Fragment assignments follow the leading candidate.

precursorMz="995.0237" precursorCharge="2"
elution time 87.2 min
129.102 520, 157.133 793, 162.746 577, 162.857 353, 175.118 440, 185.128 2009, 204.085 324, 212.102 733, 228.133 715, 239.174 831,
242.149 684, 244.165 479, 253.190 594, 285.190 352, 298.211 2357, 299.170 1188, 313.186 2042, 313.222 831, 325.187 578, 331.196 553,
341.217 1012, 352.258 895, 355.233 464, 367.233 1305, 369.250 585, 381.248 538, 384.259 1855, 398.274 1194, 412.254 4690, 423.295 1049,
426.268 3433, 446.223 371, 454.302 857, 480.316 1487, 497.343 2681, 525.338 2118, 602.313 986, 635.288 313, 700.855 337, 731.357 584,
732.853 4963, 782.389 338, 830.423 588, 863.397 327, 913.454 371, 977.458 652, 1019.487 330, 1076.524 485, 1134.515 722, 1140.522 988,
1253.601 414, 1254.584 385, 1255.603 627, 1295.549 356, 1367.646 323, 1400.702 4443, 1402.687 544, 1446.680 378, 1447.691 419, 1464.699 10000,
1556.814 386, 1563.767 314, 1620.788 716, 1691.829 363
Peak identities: 244.165 y2+ +PK | 331.196 y3+ +S | 446.223 y4+ +D | 602.313 y6+ +GV | 731.357 y7+ +E | 830.423 y8+ +V | 977.458 y9+ +M(ox) | 1140.522 y10+ +Y | 1253.601 y11+ +L | 1367.646 y12+ +N | 1464.699 y13+ +P | 732.853 y13++ | 1563.767 y14+ +V | 782.389 y14++ | 1620.788 y15+ +G | 1691.829 y16+ +A | 185.128 b2+ +AL | 298.211 b3+ +L | 369.250 b4+ +A | 426.268 b5+ +G | 525.338 b6+ +V | 129.102 y1-H2O+ | 313.186 y3-H2O+ | 913.454 y9-CH4SO+ | 1076.524 y10-CH4SO+ | 1400.702 y13-CH4SO+ | 1446.680 y13-H2O+ | 700.855 y13-CH4SO++ | 157.133 a2+ | 398.274 a5+ | 497.343 a6+ | 212.102 internal-PN | 228.133 internal-NL | 242.149 internal-LAG | 325.187 internal-PNL | 341.217 internal-LAGV | 355.233 internal-LLAG | 635.288 internal-PNLYM(ox) | 1447.691 y13-H2O+ M+1
ID: ALLAGVPNLYM(ox)VEGVDSPK
Conf.: 0.99
Next best: n/a
Molecular formula: C89H145N21O28S; Calculated mass: 1988.0289 Da; Precursor mass error: +2.0 ppm; Explained intensity: 70%; Backbone bonds with an ion: 15 of 18; Observed mass: 1988.033 Da

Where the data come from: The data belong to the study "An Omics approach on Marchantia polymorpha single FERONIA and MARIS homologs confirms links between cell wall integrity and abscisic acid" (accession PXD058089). Sampled organism(s): Marchantia polymorpha. Sample conditions: run type: fraction series; material: thallus with rhizoids; pooled conditions: Tak-1, Tak-2, Mpfer-1, Mpmri-1; extract: strong cation exchange fractionation; fraction: SCX fraction 6. Proteins were cut into peptides with trypsin. Instrument = Q Exactive Plus; fragmentation = HCD.